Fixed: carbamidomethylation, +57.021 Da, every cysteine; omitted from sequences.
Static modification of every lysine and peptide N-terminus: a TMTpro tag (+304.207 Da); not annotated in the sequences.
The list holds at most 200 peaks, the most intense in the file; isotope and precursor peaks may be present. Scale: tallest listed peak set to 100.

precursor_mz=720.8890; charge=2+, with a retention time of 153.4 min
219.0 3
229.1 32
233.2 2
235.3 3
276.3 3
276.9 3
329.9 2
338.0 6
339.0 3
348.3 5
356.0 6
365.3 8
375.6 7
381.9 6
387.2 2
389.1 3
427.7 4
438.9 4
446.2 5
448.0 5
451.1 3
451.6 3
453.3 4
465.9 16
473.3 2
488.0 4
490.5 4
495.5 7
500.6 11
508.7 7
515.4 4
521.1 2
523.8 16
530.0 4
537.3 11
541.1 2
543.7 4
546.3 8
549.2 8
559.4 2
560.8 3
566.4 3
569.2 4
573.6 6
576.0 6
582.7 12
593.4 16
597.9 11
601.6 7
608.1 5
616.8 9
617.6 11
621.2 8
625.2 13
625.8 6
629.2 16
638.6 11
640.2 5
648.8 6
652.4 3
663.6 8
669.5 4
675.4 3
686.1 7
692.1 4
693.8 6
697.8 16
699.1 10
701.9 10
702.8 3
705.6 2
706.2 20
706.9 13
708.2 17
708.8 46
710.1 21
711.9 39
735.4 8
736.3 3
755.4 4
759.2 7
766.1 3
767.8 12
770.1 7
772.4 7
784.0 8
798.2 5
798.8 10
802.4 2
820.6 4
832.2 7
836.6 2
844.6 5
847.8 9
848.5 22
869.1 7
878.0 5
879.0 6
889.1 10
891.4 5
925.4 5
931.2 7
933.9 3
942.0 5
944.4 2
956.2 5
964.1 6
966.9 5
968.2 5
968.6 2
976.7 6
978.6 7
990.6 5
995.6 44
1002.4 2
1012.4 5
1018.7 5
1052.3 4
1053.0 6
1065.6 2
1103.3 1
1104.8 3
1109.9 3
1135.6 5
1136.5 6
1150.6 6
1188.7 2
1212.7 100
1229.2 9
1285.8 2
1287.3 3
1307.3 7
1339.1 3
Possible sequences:
1. LMWLFGCPL | 98%
PTMs: only the fixed ones
Chemical formula: C63[13C]7H106N12[15N]2O14S2
Bonds covered: 6 of 8
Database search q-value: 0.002
Protein match: Phosphoribosylformylglycinamidine synthase (Pfas, Q5SUR0)
Protein positions: 60-68
Precursor neutral mass: 1439.763 Da
Termini: one end was not made by the enzyme
Assigned peaks: 229.1 = y2 | 389.1 = y3 | 446.2 = y4 | 593.4 = y5 | 706.2 = y6 | 549.2 = b2 | 735.4 = b3 | 848.5 = b4 | 995.6 = b5 | 1212.7 = b7 | 711.9 = parent-H2O²⁺ | 736.3 = b3 13C

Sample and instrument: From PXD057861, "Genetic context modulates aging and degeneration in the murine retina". The specimen is from Mus musculus. Sample conditions: material: retina; mixed conditions: nine mouse strains at 4, 12 and 18 months, both sexes, plus pooled carrier channel. Protease: trypsin. Instrument: Orbitrap Eclipse (fragmentation by CID). Fragments were measured at unit resolution, so match them within 0.5 m/z.